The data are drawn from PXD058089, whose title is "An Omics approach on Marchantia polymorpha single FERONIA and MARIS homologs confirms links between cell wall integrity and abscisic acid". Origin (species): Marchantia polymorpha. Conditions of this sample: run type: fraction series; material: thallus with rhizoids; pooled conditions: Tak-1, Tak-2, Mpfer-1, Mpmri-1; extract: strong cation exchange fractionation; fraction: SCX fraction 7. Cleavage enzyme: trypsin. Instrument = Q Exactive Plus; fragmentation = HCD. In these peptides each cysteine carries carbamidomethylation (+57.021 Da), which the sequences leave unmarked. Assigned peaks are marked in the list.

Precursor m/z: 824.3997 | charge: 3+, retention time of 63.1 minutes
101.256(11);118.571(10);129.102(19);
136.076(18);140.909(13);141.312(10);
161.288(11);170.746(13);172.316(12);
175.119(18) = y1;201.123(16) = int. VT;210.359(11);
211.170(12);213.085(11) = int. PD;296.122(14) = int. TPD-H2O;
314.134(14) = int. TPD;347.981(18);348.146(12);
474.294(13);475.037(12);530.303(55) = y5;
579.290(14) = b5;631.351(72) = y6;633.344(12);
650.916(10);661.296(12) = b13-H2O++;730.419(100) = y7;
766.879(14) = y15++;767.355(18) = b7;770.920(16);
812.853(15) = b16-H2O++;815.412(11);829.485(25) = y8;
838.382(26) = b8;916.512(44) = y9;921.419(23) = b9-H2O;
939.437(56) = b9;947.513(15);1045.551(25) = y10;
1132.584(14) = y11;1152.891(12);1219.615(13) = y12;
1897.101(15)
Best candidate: LHEQAGMATPDTSSESVVTGGLQR [0.99]
PTMs: none; Formula: C101H167N31O39S; Theoretical neutral mass: 2470.1758 Da; Mass error: +0.6 ppm; Matched intensity: 68%; Cleavages seen: 13 of 23; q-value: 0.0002; Source protein: Class III HD-Zip protein (Mp_1g24140, A0AAF6ATQ5); Residues: 122-145; Order taken from the database: L1-A5, G6-M7, P10-T12, G20-Q23